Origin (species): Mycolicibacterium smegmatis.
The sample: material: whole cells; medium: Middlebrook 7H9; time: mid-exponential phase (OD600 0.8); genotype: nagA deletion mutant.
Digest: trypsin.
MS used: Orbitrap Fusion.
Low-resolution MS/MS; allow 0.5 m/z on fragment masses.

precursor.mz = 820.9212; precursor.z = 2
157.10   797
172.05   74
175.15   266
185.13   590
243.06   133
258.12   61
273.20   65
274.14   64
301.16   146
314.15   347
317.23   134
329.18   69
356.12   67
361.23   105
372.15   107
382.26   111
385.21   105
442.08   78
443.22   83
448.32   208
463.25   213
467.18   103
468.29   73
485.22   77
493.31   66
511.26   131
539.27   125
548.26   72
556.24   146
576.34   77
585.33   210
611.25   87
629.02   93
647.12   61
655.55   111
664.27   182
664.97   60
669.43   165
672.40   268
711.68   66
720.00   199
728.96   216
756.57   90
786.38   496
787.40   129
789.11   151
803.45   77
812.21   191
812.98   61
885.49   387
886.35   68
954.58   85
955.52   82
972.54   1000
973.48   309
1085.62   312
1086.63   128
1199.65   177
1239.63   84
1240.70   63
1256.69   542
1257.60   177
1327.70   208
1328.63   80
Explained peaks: a2 or y1-H2O at 157.10, y1 at 175.15, b2 at 185.13, b3 at 314.15, y3 at 361.23, b4 at 385.21, y8++ at 443.22, y4 at 448.32, b6-NH3 at 539.27, b6 at 556.24, y5 at 585.33, y12++ at 629.02, y13-H2O++ at 655.55, b7 at 669.43, y6 at 672.40, y14-H2O++ at 720.00, y14++ at 728.96, b8 at 756.57, y7 at 786.38, y7 isotope at 787.40, precursor-H2O++ at 812.21, y8 at 885.49, y8 isotope at 886.35, y9-H2O at 954.58, y9 at 972.54, y9 isotope at 973.48, y10 at 1085.62, y10 isotope at 1086.63, y11 at 1199.65, y12-NH3 at 1239.63, y12-NH3 isotope at 1240.70, y12 at 1256.69, y12 isotope at 1257.60, y13 at 1327.70, y13 isotope at 1328.63
Candidate sequences:
#1 AIEAGNLSVNSHSSVR 0.99
Mods: none; Calculated monoisotopic mass: 1639.8278 Da; Source protein: Aldehyde dehydrogenase (MSMEG_2597, A0QVJ6); Protein positions: 401-416; Taxon: Mycolicibacterium smegmatis; Precursor neutral mass: 1639.828 Da